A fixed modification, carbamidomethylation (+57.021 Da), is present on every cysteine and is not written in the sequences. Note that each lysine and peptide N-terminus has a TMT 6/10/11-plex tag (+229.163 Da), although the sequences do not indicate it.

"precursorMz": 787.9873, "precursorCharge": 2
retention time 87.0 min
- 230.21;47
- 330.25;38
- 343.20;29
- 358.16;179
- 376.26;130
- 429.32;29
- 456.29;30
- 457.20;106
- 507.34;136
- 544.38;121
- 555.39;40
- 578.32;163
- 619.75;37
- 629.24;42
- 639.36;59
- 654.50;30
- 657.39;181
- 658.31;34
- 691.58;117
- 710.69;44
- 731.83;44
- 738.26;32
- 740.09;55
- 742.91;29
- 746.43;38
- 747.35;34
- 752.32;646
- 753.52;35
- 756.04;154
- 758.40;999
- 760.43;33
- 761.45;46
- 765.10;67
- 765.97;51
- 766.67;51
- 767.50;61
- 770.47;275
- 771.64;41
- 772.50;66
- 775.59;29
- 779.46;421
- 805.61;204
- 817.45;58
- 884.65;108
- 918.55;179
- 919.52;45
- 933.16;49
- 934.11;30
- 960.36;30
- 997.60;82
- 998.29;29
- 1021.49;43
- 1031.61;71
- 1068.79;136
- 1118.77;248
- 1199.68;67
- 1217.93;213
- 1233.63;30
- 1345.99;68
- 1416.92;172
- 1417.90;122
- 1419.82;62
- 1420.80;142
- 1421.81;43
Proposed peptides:
* QVSLINLAMK	99%
PTMs: only the fixed ones
Explained intensity: 56%
Source protein: Vacuolar protein sorting-associated protein 35 (VPS35, Q96QK1)
Position in protein: 351-360
Protein's organism: Homo sapiens
Peptide ends: one end was not made by the enzyme
Residues the ladder does not order: none
Peaks accounted for: y1 at 376.26, y2 at 507.34, y3 at 578.32, y4 at 691.58, y5 at 805.61, y6 at 918.55, y7 at 1031.61, y8 at 1118.77, y9 at 1217.93, b1 at 358.16, b2 at 457.20, b3 at 544.38, b4 at 657.39, b5 at 770.47, b6 at 884.65, b7 at 997.60, b8 at 1068.79, b4-H2O at 639.36, b5-H2O at 752.32, a1 at 330.25, a2 at 429.32, p-H2O++ at 779.46, b4 M+1 at 658.31, b5 M+1 at 771.64, y6 M+1 at 919.52

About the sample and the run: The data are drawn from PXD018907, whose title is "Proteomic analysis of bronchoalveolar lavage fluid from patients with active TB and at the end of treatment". The specimen is from Homo sapiens. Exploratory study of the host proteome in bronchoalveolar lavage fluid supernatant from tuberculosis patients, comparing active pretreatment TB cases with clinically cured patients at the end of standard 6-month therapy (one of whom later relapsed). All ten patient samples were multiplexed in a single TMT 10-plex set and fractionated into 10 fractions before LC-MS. Conditions of this sample: material: bronchoalveolar lavage fluid supernatant; mixed groups: active TB pretreatment and end of treatment in one TMT set; extract: albumin and IgG depleted, C18 StageTip fractionated peptides; fraction: fraction 9. The peptides result from digestion with trypsin. MS instrument: Orbitrap Fusion Lumos | fragmentation: CID. MS2 resolution: low (0.5 m/z tolerance).